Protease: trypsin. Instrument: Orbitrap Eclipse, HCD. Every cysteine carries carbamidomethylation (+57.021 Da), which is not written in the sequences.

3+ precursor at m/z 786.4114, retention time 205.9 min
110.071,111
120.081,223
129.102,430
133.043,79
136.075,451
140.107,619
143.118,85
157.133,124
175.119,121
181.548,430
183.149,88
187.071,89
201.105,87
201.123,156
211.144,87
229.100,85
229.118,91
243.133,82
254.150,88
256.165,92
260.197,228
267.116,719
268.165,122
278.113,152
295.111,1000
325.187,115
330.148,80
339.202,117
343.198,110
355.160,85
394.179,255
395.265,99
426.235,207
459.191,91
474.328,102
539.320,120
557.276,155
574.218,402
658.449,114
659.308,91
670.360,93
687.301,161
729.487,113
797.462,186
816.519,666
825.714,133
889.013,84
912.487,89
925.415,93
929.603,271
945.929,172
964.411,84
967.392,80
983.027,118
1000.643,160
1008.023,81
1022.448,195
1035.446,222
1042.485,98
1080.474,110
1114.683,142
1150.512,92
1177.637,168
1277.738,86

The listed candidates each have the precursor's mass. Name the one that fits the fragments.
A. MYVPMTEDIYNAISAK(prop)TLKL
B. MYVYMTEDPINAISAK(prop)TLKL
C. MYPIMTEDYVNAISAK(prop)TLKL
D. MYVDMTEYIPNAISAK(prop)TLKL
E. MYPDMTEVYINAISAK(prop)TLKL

Answer: A
The b and y ions that match come to 13 for A, 10 for B, 9 for C, 10 for D and 10 for E.

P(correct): 90%
Fragment matches: 136.075 imm Y, 260.197 y2, 267.116 a2, 295.111 b2, 325.187 int. SAK(prop)-H2O, 330.148 int. PMT, 343.198 int. SAK(prop), 394.179 b3, 459.191 int. PMTE, 474.328 y4, 574.218 int. PMTED, 658.449 y5, 687.301 int. PMTEDI, 729.487 y6, 816.519 y7, 929.603 y8, 967.392 b8, 1000.643 y9, 1080.474 b9, 1114.683 y10, 1277.738 y11